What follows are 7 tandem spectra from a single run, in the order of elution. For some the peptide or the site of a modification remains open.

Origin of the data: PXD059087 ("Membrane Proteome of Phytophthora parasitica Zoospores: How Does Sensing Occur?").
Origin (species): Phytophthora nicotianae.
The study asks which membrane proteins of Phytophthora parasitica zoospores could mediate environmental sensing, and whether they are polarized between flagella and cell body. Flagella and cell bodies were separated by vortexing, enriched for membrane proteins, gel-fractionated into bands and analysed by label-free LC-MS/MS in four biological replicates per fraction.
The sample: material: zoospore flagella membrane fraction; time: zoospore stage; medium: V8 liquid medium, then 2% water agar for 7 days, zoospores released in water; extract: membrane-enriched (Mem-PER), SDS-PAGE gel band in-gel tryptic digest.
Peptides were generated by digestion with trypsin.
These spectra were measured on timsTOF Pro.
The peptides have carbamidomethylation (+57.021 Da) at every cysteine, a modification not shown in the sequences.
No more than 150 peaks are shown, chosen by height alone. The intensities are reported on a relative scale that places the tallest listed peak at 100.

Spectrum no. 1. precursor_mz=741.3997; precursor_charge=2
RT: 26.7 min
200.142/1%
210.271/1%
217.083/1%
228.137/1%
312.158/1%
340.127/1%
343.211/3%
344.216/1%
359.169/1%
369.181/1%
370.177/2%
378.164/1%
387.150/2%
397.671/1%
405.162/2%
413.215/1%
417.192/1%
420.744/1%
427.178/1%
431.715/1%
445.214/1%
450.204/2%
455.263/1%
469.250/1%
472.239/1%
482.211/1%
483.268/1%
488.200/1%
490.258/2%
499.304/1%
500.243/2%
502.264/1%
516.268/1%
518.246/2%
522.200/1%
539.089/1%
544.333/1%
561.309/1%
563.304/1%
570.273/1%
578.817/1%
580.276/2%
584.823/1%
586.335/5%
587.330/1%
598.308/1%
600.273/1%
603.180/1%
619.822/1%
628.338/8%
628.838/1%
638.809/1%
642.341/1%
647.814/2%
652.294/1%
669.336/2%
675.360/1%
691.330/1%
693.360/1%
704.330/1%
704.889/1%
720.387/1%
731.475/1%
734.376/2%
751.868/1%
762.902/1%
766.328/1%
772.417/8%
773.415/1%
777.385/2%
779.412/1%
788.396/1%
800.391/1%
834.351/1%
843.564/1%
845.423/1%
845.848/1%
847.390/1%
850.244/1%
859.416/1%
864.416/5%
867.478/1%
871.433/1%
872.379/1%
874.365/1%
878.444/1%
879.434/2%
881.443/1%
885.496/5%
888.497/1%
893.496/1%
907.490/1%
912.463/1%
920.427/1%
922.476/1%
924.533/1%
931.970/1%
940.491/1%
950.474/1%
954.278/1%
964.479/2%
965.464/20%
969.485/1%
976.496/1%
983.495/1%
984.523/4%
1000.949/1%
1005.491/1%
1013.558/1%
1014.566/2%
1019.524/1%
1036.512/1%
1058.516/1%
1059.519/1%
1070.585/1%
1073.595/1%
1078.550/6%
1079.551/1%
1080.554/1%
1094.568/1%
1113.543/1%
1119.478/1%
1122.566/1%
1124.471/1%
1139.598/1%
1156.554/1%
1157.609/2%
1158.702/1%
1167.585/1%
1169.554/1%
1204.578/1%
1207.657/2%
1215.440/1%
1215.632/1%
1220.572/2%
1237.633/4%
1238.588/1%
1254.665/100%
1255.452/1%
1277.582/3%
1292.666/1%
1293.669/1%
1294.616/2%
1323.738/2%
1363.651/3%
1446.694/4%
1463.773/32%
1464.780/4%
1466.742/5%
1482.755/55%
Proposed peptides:
1) QVPSGQLWSGVPAR - 0.99
Assignments: a2 = 200.14 | b2 = 228.14 | y3 = 343.21 | y3+i = 344.22 | internal PSGQ = 370.18 | b5 = 469.25 | y5 = 499.30 | b6-NH3 = 580.28 | y6 = 586.34 | internal PSGQLW = 669.34 | b7-NH3 = 693.36 | y7 = 772.42 | y7+i = 773.42 | y8-H2O = 867.48 | b8-H2O = 878.44 | b8-NH3 = 879.43 | y8 = 885.50 | b9 = 983.50 | y9 = 1013.56 | y10 = 1070.59 | b11-NH3 = 1122.57 | b11 = 1139.60 | y11 = 1157.61 | y12-NH3 = 1237.63 | y12 = 1254.67

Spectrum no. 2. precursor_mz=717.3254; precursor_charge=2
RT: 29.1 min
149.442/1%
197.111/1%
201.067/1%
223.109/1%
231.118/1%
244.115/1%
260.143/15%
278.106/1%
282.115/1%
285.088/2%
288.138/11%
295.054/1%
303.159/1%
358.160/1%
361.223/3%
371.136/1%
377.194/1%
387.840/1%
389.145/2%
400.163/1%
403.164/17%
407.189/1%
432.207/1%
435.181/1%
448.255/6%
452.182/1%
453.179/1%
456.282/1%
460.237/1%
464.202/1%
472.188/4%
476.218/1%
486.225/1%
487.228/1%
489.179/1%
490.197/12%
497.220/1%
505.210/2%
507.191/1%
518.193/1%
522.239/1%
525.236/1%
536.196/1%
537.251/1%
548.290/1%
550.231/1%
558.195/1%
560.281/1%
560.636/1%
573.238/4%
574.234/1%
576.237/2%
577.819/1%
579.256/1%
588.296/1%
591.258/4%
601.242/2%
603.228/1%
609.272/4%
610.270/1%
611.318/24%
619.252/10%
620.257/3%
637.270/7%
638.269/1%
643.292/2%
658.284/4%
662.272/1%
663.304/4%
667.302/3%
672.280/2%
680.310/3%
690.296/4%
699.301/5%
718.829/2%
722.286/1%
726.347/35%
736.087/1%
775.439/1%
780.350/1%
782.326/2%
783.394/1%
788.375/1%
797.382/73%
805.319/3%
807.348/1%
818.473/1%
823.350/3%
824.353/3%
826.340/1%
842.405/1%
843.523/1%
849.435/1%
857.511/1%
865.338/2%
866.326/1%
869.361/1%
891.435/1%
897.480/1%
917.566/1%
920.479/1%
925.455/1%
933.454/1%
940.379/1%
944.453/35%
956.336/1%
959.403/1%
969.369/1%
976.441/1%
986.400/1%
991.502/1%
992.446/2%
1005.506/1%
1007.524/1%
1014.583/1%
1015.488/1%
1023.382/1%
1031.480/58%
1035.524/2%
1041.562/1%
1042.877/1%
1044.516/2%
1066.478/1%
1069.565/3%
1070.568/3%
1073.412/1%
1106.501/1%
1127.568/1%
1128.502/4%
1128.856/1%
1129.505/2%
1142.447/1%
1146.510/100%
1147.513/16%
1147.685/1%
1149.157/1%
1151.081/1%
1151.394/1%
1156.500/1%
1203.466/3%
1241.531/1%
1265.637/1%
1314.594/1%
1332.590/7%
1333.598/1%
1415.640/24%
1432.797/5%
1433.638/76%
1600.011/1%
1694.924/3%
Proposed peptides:
1) TWDSFADYSSVR - 0.99
Assignments: a2 = 260.14 | b2 = 288.14 | y3 = 361.22 | internal WDS-H2O = 371.14 | internal WDS = 389.15 | b3 = 403.16 | y4 = 448.26 | b4-H2O = 472.19 | b4 = 490.20 | a5 = 609.27 | a5+i = 610.27 | y5 = 611.32 | b5-H2O = 619.25 | b5-H2O+i = 620.26 | b5 = 637.27 | b5+i = 638.27 | y11-NH3^2 = 658.28 | b6-H2O = 690.30 | y6 = 726.35 | y7-NH3 = 780.35 | y7 = 797.38 | b7-H2O = 805.32 | y8 = 944.45 | b8 = 986.40 | y9 = 1031.48 | b9 = 1073.41 | y10-H2O = 1128.50 | y10-H2O+i = 1129.51 | b10-H2O = 1142.45 | y10 = 1146.51 | y10+i = 1147.51 | b11-H2O = 1241.53 | y11-H2O = 1314.59 | y11 = 1332.59 | y11+i = 1333.60 | parent = 1433.64

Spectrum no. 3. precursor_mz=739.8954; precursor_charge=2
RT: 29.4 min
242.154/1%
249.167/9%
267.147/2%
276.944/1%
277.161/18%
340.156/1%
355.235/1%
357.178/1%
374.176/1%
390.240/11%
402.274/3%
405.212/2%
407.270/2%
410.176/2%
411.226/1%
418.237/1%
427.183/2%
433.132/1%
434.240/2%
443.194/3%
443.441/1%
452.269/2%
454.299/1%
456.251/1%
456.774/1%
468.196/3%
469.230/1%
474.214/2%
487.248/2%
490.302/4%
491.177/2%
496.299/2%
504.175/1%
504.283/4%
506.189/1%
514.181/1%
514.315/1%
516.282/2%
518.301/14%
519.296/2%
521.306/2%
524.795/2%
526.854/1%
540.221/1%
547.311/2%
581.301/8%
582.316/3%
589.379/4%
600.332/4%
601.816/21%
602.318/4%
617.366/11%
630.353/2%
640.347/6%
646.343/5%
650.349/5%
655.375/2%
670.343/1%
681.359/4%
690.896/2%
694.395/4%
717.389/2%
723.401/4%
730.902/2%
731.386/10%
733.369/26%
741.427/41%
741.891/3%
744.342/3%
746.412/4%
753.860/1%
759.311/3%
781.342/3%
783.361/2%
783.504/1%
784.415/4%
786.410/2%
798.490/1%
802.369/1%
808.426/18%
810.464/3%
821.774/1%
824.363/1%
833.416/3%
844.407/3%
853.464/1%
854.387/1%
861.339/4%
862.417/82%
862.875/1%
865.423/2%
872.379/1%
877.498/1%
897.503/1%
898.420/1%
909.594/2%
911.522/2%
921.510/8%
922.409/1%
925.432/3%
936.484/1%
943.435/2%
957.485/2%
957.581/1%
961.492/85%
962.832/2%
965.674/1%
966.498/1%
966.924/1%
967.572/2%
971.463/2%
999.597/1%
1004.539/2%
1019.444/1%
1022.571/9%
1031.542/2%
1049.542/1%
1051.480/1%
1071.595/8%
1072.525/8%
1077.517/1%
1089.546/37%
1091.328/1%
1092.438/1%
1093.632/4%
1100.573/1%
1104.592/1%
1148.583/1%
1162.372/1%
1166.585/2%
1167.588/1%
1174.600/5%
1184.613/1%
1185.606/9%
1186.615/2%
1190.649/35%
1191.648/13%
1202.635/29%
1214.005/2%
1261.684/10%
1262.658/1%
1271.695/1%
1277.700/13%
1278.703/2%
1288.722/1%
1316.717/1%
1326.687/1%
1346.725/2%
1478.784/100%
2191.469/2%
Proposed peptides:
1) YLLQVESEDALAK - 0.99
Assignments: b2 = 277.16 | internal LLQ = 355.24 | internal QVE = 357.18 | b3 = 390.24 | y4 = 402.27 | a4 = 490.30 | b4 = 518.30 | b5-NH3 = 600.33 | y11^2 = 601.82 | y11^2+i = 602.32 | b5 = 617.37 | y6 = 646.34 | parent-H2O^2 = 730.90 | parent-NH3^2 = 731.39 | y7 = 733.37 | b6 = 746.41 | y8-H2O = 844.41 | y8 = 862.42 | y9 = 961.49 | y10-NH3 = 1072.53 | b9 = 1077.52 | y10 = 1089.55 | y11-H2O = 1184.61 | y11-NH3 = 1185.61 | y11-NH3+i = 1186.62 | y11 = 1202.64 | parent = 1478.78

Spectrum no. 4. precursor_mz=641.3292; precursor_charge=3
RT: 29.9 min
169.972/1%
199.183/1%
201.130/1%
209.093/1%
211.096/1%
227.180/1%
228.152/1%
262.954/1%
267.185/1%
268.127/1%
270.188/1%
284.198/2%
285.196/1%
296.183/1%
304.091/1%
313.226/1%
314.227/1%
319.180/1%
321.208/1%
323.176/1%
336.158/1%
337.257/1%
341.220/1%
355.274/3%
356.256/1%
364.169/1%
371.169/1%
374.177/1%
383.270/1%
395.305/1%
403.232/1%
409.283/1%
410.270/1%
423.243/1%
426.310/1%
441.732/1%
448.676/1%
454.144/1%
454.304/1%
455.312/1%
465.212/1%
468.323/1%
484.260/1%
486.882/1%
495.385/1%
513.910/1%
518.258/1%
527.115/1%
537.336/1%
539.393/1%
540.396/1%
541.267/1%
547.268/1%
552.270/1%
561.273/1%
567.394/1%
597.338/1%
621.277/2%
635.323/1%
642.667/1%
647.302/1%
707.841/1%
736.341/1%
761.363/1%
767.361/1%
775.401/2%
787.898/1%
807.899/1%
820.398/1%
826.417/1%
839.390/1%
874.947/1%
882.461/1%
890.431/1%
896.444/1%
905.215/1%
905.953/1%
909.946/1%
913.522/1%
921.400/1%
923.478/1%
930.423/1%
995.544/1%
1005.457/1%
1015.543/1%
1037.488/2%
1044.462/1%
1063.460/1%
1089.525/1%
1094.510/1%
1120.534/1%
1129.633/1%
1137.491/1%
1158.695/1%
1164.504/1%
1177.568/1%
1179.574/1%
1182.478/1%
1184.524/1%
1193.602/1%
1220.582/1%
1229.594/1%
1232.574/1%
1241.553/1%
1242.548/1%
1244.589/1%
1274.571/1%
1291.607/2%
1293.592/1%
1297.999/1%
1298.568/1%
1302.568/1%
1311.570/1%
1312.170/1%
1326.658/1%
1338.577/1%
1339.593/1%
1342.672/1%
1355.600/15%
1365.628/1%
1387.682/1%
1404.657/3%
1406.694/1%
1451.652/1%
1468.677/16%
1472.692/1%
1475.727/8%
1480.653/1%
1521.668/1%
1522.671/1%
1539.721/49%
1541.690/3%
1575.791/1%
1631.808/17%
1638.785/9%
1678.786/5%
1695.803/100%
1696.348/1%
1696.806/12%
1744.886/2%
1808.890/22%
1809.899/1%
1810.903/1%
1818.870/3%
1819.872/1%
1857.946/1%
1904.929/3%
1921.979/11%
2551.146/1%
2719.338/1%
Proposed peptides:
1) LLGVAINGM(+15.99)FDKEDLDR - 0.99
Assignments: a2 = 199.18 | b2 = 227.18 | b3 = 284.20 | internal LGVA = 341.22 | a4 = 355.27 | b4 = 383.27 | y3 = 403.23 | a5 = 426.31 | b5 = 454.30 | y4 = 518.26 | a6 = 539.39 | a6+i = 540.40 | b6 = 567.39 | y10^2 = 621.28 | parent-H2O^3 = 635.32 | y5 = 647.30 | y13-H2O^2 = 761.36 | y6 = 775.40 | y7 = 890.43 | y16-NH3^2 = 896.44 | b10-NH3 = 1015.54 | y8 = 1037.49 | y9-CH4SO = 1120.53 | y9 = 1184.52 | y10 = 1241.55 | y10+i = 1242.55 | y11-NH3 = 1338.58 | y11 = 1355.60 | b13-NH3 = 1387.68 | y12-NH3 = 1451.65 | y12 = 1468.68 | y13-CH4SO = 1475.73 | y13-NH3 = 1522.67 | y13 = 1539.72 | y15-CH4SO = 1631.81 | y14 = 1638.79 | y15-NH3 = 1678.79 | y15 = 1695.80 | y15+i = 1696.81 | y16-CH4SO = 1744.89 | y16 = 1808.89 | y16+i = 1809.90 | y16+2i = 1810.90 | parent = 1921.98

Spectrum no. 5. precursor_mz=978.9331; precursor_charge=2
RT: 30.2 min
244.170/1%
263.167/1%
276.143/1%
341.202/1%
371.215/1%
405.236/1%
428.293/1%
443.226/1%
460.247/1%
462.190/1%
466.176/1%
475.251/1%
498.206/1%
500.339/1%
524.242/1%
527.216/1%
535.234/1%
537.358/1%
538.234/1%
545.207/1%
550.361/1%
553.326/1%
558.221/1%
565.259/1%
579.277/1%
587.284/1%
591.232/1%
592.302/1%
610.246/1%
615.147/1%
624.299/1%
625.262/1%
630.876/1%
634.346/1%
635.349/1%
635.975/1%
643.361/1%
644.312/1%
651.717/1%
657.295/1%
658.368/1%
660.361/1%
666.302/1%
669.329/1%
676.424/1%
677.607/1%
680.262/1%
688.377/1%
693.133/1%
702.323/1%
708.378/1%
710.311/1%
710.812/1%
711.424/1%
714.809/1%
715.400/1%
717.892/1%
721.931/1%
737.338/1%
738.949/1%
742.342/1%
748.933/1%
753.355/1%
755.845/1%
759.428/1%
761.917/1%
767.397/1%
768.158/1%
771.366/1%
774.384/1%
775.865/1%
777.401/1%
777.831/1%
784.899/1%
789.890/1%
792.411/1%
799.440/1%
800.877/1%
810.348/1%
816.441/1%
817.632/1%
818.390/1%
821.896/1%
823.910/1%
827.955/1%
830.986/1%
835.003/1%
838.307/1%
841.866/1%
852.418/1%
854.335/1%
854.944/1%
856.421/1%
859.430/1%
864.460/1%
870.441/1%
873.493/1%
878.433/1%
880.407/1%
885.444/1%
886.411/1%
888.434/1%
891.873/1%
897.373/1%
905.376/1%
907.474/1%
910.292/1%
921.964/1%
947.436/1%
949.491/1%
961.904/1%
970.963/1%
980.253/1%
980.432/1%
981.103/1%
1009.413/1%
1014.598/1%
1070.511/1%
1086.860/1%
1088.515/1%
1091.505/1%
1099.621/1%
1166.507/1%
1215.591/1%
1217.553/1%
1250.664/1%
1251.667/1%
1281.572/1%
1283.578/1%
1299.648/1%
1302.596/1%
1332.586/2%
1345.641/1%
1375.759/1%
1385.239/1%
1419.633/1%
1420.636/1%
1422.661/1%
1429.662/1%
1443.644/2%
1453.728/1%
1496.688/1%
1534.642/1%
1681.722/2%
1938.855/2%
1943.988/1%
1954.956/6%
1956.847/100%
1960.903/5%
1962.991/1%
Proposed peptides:
1) FQFDSPYWDHVSDDAK - 0.90
Assignments: y5 = 535.23 | b4 = 538.23 | b5 = 625.26 | y12^2 = 710.31 | y7-H2O = 753.36 | y7 = 771.37 | b15-NH3^2 = 897.37 | y11 = 1332.59 | y12 = 1419.63 | y12+i = 1420.64 | y13 = 1534.64 | y14 = 1681.72 | parent = 1956.85

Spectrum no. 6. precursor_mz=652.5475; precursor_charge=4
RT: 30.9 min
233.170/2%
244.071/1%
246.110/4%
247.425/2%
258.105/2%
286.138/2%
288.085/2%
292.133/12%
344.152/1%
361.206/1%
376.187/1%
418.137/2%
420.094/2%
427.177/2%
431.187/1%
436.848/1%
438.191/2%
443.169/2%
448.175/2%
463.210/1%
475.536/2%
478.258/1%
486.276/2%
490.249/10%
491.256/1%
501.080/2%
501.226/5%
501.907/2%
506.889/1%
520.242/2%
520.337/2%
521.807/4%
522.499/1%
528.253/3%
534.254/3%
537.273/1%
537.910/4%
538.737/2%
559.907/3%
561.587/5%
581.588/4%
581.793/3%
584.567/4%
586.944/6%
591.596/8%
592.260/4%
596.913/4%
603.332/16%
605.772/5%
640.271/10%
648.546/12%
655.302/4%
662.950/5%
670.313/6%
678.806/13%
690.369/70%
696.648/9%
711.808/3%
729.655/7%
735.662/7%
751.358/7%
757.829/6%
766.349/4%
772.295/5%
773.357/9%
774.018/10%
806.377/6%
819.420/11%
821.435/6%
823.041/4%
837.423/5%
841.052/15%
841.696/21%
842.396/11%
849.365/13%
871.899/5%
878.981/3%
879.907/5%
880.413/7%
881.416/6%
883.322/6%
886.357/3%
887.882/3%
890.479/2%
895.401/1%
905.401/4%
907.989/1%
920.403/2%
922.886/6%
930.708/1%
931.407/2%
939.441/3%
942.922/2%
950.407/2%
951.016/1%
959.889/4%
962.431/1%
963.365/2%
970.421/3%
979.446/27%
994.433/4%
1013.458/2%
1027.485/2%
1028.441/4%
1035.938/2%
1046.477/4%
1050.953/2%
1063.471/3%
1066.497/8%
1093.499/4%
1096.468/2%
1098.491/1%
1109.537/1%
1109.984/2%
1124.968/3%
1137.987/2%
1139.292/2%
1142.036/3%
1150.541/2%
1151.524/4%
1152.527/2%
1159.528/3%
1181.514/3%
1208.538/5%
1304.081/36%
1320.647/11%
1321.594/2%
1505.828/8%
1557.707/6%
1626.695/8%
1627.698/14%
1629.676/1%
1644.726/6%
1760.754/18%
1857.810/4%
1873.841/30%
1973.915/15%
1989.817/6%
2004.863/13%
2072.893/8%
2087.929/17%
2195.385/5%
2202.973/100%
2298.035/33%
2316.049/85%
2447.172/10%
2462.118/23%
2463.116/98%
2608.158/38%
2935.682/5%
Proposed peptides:
1) SGFLDDVDYHHLTQCESLEDVK - 0.99
Assignments: b3 = 292.13 | y3 = 361.21 | internal FLD = 376.19 | internal QCE = 418.14 | internal YHH = 438.19 | y4 = 490.25 | y4+i = 491.26 | b5 = 520.24 | y14^3 = 586.94 | y5 = 603.33 | y6 = 690.37 | y17^3 = 696.65 | y7 = 819.42 | b8 = 849.37 | y14^2 = 879.91 | y14^2+i = 880.41 | b15-NH3^2 = 886.36 | b16-H2O^2 = 950.41 | y8-NH3 = 962.43 | y8 = 979.45 | b9-H2O = 994.43 | b18-NH3^2 = 1050.95 | b20^2 = 1181.51 | y10 = 1208.54 | y15 = 1873.84 | b17 = 2004.86 | y17 = 2087.93 | y18 = 2202.97 | y19-H2O = 2298.04 | y19 = 2316.05 | y20 = 2463.12

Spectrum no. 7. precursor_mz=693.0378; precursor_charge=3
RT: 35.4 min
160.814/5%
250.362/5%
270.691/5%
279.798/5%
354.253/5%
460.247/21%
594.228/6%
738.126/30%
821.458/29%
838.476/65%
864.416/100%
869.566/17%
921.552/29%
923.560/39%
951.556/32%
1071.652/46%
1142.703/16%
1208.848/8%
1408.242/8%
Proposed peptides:
1) IAVLSEPAGIVYSGLGPDYR - 0.60
Assignments: b9 = 838.48 | y8 = 864.42 | a10 = 923.56 | b10 = 951.56